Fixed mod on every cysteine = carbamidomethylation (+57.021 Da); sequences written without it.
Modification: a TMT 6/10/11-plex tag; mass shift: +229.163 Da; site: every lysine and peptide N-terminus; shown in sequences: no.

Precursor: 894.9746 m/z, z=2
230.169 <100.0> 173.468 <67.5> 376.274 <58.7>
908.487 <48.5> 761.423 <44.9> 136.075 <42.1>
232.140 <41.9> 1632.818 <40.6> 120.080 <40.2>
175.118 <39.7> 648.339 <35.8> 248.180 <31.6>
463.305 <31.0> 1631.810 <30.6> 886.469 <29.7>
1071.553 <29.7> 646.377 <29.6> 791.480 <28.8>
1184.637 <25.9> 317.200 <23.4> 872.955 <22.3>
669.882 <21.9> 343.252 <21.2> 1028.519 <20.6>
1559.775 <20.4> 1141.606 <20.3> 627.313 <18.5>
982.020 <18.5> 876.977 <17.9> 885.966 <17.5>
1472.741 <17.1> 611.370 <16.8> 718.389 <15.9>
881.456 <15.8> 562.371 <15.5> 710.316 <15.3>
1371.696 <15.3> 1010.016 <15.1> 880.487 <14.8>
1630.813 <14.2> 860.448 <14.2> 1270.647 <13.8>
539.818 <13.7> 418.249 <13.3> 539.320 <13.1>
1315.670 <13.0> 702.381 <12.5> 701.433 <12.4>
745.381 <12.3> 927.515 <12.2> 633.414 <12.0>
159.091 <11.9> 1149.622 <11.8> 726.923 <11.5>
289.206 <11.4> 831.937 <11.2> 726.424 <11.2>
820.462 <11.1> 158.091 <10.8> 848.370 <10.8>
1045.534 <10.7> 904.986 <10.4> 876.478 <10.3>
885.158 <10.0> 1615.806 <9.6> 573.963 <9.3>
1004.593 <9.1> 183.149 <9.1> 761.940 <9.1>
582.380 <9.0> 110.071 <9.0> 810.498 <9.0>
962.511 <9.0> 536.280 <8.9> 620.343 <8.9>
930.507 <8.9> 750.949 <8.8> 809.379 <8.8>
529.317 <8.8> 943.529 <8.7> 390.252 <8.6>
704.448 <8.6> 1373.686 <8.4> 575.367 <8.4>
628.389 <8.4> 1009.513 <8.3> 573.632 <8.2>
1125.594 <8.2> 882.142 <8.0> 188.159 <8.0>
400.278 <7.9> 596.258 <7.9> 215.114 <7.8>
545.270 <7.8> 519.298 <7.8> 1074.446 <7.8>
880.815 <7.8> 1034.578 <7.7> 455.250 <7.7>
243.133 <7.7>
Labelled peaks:
  175.118 y1
  232.140 y2
  718.389 y6
  881.456 y7
  1028.519 y8
  1141.606 y9
  1270.647 y10
  1371.696 y11
  1472.741 y12
  317.200 b1
  418.249 b2
  519.298 b3
  648.339 b4
  761.423 b5
  908.487 b6
  1071.553 b7
  1184.637 b8
  1315.670 b9
  158.091 y1-NH3
  215.114 y2-NH3
  627.313 y10-NH3²⁺
  289.206 a1
  390.252 a2
  620.343 a4
  885.966 parent-H2O²⁺
  120.080 imm F
  136.075 imm Y
  230.169 whole tag
  886.469 parent-H2O²⁺ iso1
Peptide candidates:
- STTELFYLMLEGR (0.99)
PTMs: only the fixed ones | Calculated monoisotopic mass: 1787.9331 Da | Precursor mass error: +0.9 ppm | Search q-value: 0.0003 | Residues whose order the peaks leave open: L10-E11
Probably co-isolated: VLGM[Oxidation]PPFVADFLM[Oxidation]GGVSAAVSK, 3+, precursor 895.16. Ions: y1 376.274, y2 463.305, y3 562.371, y4 633.414, b4 646.377, y5 704.448, y6 791.480, y9 1004.593

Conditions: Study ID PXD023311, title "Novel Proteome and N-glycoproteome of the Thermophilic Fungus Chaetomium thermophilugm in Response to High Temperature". This sample is of Thermochaetoides thermophila origin. Conditions of this sample: strain: CGMCC 3.17990; material: mycelium; medium: CCM medium; time: 3 days growth; temperature: 30, 50 and 55 °C mixed in one TMT set; fraction: 13. The proteins had been digested by trypsin. Instrument: Q Exactive Plus (fragmentation by HCD).